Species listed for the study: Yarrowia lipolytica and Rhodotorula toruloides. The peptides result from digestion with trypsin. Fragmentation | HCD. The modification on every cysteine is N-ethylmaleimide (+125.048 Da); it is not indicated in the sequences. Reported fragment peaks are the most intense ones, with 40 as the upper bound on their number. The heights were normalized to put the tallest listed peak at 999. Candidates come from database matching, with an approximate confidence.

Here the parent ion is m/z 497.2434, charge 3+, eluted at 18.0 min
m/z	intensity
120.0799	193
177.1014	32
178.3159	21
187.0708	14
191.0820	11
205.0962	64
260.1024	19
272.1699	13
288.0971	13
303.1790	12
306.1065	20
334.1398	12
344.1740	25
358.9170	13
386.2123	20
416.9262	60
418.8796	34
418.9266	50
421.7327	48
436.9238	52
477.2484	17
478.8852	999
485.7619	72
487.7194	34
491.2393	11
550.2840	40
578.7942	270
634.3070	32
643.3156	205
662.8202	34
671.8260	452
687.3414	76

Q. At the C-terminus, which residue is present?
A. Arginine, written R.

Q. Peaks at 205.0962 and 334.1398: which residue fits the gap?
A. The spacing of 129.0436 matches glutamate (E), whose residue mass is 129.0426.

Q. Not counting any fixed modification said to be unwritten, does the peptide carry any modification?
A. Nope.

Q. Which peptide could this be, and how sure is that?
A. FGEGEQAQSAGRPR (firm)

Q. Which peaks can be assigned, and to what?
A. 120.08 is Imm-F, 177.10 is a2, 187.07 is int. GE, 205.10 is b2, 272.17 is y2, 334.14 is b3, 386.21 is y7(2+), 421.73 is y8(2+), 477.25 is y9-17(2+), 485.76 is y9(2+), 491.24 is prec-18(3+), 550.28 is y10(2+), 578.79 is y11(2+), 634.31 is y12-18(2+), 643.32 is y12(2+), 662.82 is y13-18(2+), 671.83 is y13(2+)

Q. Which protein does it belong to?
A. Proteophosphoglycan ppg4 (AAT19DRAFT_12011, A0A2T0AF23, Rhodotorula toruloides), residues 332 to 345 (not unique: other genes encoding it, 1).

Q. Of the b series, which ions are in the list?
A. b2 and b3.

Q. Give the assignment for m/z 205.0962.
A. m/z 205.0962 represents b2, namely the first 2 residues (FG), charge 1+.